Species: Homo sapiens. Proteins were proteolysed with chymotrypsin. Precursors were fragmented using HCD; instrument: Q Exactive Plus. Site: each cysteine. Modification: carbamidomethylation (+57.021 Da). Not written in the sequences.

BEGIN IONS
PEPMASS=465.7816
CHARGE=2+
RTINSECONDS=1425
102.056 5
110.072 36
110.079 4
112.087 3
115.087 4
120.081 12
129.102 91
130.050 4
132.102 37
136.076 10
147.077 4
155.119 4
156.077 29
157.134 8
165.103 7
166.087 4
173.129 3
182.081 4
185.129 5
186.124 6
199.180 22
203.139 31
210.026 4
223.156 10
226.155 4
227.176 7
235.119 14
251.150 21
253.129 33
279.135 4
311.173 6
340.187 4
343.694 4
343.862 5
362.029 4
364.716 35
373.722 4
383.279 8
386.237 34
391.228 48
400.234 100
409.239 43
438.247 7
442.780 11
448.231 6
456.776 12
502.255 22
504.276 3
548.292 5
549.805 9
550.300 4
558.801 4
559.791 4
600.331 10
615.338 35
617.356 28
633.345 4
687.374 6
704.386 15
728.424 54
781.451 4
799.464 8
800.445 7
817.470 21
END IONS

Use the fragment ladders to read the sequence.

Precursor m/z 465.7816 at 2+ works out to 929.549 Da neutral mass.

y fragments, read from the C-terminus, starting with one water and one proton (19.018):
y1 132.102: +113.084 = L/I
y2 203.139: +71.037 = A
y? 548.292: +345.153 = residues left unassigned
y? 704.386: +156.094 = R
y? 817.470: +113.084 = L/I
Last y ion to MH+: 113.09 = L/I

Take a proton (1.007) as the start and read the b series from the N-terminus:
b2 227.176: +226.169 = a gap consistent with L/I + L/I
b3 383.279: +156.103 = R
b5 600.331: +217.052 = a gap that could be C(+57.02) + G
b6 728.424: +128.093 = K
b7 799.464: +71.040 = A
Gap between the last b ion and the whole peptide (MH+, less water): 113.08 = L/I

Partial sequence: LLR[217.052]KAL. L is written for L/I.

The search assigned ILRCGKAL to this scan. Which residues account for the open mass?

217.052: C[+57.0215]G, 217.052 by calculation
Total: 929.548 Da calculated, 929.549 Da from the precursor.

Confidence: 99%
Peak identities: 112.087 (Imm-R-NH3); 132.102 (y_1); 185.129 (y_2-H2O); 186.124 (internal GK); 199.180 (a_2); 203.139 (y_2); 227.176 (b_2); 364.716 (b_6++); 383.279 (b_3); 391.228 (b_7-H2O++); 400.234 (b_7++); 409.239 (y_7++); 456.776 (prec-H2O++); 502.255 (internal RCGK); 548.292 (y_5); 600.331 (b_5); 704.386 (y_6); 728.424 (b_6); 781.451 (b_7-H2O); 799.464 (b_7); 800.445 (y_7-NH3); 817.470 (y_7)